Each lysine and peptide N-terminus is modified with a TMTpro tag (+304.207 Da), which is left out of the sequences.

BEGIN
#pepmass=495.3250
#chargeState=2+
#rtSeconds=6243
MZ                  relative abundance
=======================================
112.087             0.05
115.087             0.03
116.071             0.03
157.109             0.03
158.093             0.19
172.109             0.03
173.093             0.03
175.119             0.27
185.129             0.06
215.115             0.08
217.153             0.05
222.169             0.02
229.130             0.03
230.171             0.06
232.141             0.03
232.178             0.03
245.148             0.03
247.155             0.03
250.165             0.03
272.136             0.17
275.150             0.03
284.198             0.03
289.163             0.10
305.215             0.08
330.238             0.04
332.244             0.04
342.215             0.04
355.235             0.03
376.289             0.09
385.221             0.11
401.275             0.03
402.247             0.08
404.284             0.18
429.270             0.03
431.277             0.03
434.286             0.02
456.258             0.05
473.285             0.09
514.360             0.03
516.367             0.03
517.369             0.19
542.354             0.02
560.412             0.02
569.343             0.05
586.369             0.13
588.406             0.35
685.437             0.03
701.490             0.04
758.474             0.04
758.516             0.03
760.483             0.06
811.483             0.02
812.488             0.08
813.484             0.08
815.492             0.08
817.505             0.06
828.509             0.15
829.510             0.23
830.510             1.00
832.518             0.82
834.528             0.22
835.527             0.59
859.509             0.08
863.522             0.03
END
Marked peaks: {"y1": 175.12, "y2": 232.14, "y3": 289.16, "y4": 402.25, "y5": 473.29, "y6": 586.37, "b1": 404.28, "b2": 517.37, "b3": 588.41, "b4": 701.49, "b5": 758.52, "y1-H2O": 157.11, "y1-NH3": 158.09, "y2-NH3": 215.12, "y3-NH3": 272.14, "y4-NH3": 385.22, "y5-NH3": 456.26, "y6-NH3": 569.34, "a1": 376.29, "a3": 560.41, "int(LALG)": 355.24, "immonium R-NH3": 112.09, "cleaved tag": 305.22}
Match: VLALGGR, probability 0.99
Molecular formula: C38[13C]7H81N11[15N]2O11
Theoretical neutral mass: 988.6354 Da
Backbone bonds with an ion: 6 of 6
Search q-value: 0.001
Source protein: Protein kinase C gamma type (Prkcg, P63318)
Neutral mass: 988.635 Da

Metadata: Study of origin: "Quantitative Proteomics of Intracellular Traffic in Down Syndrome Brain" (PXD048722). The origin of the sample is Mus musculus. The sample: strain: Ts65Dn x B6C3F1 offspring; material: cerebral cortex synaptic fraction; extract: Triton-insoluble synaptic fraction. The peptides result from digestion with trypsin. Tandem mass spectra were obtained on Orbitrap Fusion.